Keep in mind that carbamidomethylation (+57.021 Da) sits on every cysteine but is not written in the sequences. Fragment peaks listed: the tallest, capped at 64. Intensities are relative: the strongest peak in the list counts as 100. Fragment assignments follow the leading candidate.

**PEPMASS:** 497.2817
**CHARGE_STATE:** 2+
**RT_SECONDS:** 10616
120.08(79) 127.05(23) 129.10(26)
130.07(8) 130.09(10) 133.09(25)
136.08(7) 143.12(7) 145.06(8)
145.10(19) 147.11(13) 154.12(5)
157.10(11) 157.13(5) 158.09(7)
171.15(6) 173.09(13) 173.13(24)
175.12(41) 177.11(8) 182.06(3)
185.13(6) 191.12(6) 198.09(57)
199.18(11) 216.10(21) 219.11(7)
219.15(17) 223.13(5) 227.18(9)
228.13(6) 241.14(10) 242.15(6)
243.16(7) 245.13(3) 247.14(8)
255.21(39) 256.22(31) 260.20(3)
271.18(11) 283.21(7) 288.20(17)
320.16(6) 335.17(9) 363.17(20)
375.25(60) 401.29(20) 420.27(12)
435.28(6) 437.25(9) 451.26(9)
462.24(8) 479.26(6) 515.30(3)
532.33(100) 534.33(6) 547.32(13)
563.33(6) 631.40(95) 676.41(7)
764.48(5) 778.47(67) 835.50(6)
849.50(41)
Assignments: y1 +R 175.12, y2 +L 288.20, y3 +L 401.29, y4 +M 532.33, y5 +V 631.40, y6 +F 778.47, y7 +A 849.50, b1 +(carb)-T 145.06, b2 +A 216.10, b3 +F 363.17, y1-NH3 158.09, y2-NH3 271.18, y4-NH3 515.30, b2-H2O 198.09, a3 335.17, AF-CO internal 191.12, LL-CO internal 199.18, AF internal 219.11, FV-CO internal 219.15, LL internal 227.18, ML internal 245.13, FV internal 247.14, F immonium 120.08
Plausible peptides:
  (carb)-TAFVMLLR, 99%
Modifications: carbamylation on the N-terminus
Intensity explained: 57%
Precursor neutral mass: 992.549 Da

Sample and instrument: The sample was sourced from Homo sapiens. Sample details: run type: fraction series; strain: HEK293; material: cells; dose: 250 µg peptide; fraction: 05. The proteins underwent trypsin digestion. Ions fragmented via HCD.